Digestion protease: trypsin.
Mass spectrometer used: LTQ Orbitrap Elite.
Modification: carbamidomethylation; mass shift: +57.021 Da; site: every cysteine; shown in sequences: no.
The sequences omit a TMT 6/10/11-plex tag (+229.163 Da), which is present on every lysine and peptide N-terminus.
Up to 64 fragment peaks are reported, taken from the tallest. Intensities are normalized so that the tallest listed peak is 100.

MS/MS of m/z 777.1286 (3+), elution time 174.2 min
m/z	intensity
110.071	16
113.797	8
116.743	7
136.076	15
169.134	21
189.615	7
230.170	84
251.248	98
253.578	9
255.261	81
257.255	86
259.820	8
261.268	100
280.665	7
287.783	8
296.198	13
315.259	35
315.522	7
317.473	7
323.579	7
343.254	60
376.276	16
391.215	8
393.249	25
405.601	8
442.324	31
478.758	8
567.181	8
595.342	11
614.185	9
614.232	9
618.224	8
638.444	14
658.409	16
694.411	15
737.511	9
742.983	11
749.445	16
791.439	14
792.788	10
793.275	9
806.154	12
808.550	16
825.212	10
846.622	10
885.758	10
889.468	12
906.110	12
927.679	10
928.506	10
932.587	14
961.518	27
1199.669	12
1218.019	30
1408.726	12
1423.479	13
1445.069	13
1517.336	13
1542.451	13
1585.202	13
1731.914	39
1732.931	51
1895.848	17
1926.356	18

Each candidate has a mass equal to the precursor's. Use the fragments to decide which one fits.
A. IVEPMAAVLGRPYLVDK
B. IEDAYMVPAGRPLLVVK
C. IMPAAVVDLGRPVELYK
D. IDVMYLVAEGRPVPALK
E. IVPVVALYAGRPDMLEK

Option E, IVPVVALYAGRPDMLEK.

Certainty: 0.99
What each peak is: imm. Y at 136.076 | cleaved tag at 230.170 | a1 at 315.259 | b1 at 343.254 | y1 at 376.276 | b2 at 442.324 | b4 at 638.444 | b5 at 737.511 | y4 at 749.445 | b6 at 808.550 | y6 at 961.518 | y10 at 1408.726